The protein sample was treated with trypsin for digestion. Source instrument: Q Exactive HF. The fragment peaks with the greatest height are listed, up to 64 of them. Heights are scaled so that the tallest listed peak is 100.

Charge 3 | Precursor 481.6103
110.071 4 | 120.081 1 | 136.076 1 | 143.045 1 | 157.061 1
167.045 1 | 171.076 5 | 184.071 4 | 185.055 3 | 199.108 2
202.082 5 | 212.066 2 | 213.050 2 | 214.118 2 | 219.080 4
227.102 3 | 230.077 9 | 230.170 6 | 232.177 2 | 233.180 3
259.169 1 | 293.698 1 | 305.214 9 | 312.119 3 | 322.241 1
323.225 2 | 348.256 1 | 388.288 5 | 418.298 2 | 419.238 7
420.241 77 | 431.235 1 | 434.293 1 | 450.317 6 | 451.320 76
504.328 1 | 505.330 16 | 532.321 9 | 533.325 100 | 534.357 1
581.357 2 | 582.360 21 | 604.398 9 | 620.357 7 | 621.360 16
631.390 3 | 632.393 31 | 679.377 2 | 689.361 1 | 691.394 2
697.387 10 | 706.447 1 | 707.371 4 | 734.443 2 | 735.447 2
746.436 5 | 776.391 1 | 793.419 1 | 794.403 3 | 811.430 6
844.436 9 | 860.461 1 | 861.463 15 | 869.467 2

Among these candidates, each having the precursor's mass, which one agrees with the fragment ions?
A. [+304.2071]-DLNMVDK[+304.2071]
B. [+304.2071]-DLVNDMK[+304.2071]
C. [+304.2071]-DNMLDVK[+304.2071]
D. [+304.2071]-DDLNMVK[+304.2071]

B

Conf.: 99%
Marked peaks: int(ND-CO) = 202.082, int(VN) = 214.118, int(ND) = 230.077, tag ion = 305.214, b1 = 420.241, y1-NH3 = 434.293, y1 = 451.320, a2 = 505.330, b2 = 533.325, y2 = 582.360, a3 = 604.398, b3 = 632.393, y3-H2O = 679.377, y3 = 697.387, b4 = 746.436, y4-H2O = 793.419, y4-NH3 = 794.403, y4 = 811.430, b5-NH3 = 844.436, b5 = 861.463